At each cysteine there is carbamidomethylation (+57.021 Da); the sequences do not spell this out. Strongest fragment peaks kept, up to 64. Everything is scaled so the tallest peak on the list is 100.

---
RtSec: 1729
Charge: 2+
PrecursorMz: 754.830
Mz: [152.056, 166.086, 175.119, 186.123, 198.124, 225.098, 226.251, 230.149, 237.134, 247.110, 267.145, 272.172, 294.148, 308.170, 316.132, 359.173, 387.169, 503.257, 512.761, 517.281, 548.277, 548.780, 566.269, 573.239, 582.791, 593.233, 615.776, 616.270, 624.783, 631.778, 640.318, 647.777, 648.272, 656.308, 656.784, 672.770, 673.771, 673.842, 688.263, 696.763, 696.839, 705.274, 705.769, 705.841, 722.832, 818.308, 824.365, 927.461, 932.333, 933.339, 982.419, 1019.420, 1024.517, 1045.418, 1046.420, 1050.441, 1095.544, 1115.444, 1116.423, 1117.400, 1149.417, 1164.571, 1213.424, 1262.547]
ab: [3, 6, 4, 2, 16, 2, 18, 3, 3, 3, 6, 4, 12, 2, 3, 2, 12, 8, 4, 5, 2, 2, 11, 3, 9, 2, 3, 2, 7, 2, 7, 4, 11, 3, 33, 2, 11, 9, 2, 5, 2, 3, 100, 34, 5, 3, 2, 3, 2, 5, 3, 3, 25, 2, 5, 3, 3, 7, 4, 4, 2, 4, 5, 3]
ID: VM(+15.99)S(+79.97)APSSIHGAAER (99%)
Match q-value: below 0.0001; Observed mass: 1507.645 Da
Ions assigned: 175.119 y1, 247.110 b2, 308.170 internal-IHG, 316.132 b3-H3PO4, 387.169 b4-H3PO4, 503.257 y5, 512.761 y10^2, 548.277 y11^2, 548.780 y11^2 M+1, 582.791 y12-H3PO4^2, 631.778 y12^2, 640.318 y6, 656.308 y13-H3PO4^2, 705.841 precursor-H3PO4^2, 722.832 precursor-CH4SO^2, 927.461 y9, 1024.517 y10, 1045.418 b10-H2O, 1095.544 y11, 1164.571 y12-H3PO4, 1262.547 y12

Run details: organism=Arabidopsis thaliana. Experimental condition: strain: Col-0; genotype: wild type; material: root; treatment: abscisic acid (ABA); dose: 50 µM; time: 0 min; extract: phosphopeptide enrichment (HAMMOC). Proteolytic enzyme: trypsin. Spectra were acquired by HCD fragmentation; the instrument was Q Exactive.